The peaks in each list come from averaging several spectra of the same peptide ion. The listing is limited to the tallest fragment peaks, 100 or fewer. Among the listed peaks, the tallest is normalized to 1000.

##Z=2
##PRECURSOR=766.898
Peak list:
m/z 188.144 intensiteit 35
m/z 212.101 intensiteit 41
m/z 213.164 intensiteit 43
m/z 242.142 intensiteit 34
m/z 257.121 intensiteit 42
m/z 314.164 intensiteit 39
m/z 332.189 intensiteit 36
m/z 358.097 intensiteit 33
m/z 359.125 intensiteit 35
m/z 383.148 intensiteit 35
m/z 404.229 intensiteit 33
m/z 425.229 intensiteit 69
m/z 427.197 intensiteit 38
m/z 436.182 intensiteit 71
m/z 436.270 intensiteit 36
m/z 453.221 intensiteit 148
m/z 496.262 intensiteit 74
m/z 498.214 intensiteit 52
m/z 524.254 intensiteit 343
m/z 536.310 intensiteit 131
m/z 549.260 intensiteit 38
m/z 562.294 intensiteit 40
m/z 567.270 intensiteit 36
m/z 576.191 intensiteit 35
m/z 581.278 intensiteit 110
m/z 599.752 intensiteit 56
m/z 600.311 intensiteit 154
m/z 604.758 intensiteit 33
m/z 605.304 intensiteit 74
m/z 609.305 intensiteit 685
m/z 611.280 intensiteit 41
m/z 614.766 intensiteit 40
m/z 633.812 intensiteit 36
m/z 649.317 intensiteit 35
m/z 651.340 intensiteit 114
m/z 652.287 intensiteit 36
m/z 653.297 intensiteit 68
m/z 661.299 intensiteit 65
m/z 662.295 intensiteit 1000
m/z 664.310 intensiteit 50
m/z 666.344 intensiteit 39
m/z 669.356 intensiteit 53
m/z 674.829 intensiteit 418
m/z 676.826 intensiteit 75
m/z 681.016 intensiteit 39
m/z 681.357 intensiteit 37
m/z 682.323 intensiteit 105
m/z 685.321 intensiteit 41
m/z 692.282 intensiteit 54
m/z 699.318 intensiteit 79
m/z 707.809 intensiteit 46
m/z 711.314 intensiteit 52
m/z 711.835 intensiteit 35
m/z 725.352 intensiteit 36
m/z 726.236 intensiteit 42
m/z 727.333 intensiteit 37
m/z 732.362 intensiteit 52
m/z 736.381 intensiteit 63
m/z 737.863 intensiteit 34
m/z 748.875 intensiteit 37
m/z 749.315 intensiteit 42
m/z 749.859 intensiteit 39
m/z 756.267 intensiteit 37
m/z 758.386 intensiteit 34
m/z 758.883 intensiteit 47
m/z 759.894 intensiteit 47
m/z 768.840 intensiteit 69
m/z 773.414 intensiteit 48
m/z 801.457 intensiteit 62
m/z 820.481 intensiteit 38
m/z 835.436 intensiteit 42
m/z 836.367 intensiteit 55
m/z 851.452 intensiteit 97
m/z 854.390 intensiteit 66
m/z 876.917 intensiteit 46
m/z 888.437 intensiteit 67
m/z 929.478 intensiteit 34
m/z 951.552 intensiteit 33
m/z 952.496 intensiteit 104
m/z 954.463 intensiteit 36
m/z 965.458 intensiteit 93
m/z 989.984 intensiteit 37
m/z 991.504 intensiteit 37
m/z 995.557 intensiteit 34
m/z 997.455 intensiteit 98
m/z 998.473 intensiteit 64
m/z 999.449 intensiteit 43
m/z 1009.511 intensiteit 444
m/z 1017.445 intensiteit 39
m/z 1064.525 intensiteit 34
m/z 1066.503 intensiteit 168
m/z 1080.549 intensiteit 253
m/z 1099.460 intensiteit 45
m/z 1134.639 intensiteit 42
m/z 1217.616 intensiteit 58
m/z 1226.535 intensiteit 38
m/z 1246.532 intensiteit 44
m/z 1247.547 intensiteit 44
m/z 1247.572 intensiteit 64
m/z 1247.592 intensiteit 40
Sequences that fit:
1. AIMHAGTTVDTFLR (99%)
Modified residues: none
Formula: C67H109N19O20S
Theoretical neutral mass: 1531.7817 Da
Backbone bonds with an ion: 8 of 13
Order not shown by the fragments: A1-I2, T8-V9, T11-R14
Peak assignments: 425.229 -> a4, 453.221 -> b4, 496.262 -> y9-H2O^2+, 524.254 -> b5, 536.310 -> y4, 581.278 -> b6, 600.311 -> y11-H2O^2+, 609.305 -> y11^2+, 651.340 -> y5, 664.310 -> b7-H2O, 674.829 -> y12^2+, 682.323 -> b7, 758.386 -> parent-NH3^2+, 758.883 -> parent-NH3^2+ isotope, 851.452 -> y7, 952.496 -> y8, 991.504 -> y9-H2O, 997.455 -> b10, 998.473 -> b10 isotope, 1009.511 -> y9, 1080.549 -> y10, 1217.616 -> y11

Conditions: Source species: Zea mays. The spectra were recorded with CID fragmentation.